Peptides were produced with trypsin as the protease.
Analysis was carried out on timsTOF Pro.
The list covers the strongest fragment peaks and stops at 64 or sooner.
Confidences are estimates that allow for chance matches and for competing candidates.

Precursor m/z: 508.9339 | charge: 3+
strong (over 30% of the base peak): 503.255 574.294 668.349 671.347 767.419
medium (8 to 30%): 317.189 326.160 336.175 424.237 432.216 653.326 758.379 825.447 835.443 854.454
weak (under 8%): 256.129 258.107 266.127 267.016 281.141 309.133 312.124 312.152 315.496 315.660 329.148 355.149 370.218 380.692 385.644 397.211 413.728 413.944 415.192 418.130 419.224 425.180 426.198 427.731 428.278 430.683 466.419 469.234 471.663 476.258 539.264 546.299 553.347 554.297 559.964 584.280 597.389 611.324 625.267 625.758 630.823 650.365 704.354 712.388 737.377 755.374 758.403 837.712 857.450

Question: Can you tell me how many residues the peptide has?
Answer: Residues: 14.

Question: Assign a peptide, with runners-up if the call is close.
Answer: WRLPDVSPAADAAR (very strong)

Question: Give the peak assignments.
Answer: 317.19 [y3] | 432.22 [y4] | 503.26 [y5] | 574.29 [y6] | 671.35 [y7] | 336.18 [y7²⁺] | 758.38 [y8] | 857.45 [y9] | 668.35 [b5] | 767.42 [b6] | 854.45 [b7] | 427.73 [b7²⁺] | 476.26 [b8²⁺] | 415.19 [y4-NH3] | 653.33 [y7-H2O] | 326.16 [b2-NH3] | 419.22 [b7-NH3²⁺] | 428.28 [a3] | 256.13 [int(SPA)] | 258.11 [int(AAD)] | 312.15 [int(PDV)] | 329.15 [int(AADA)] | 426.20 [int(PAADA)]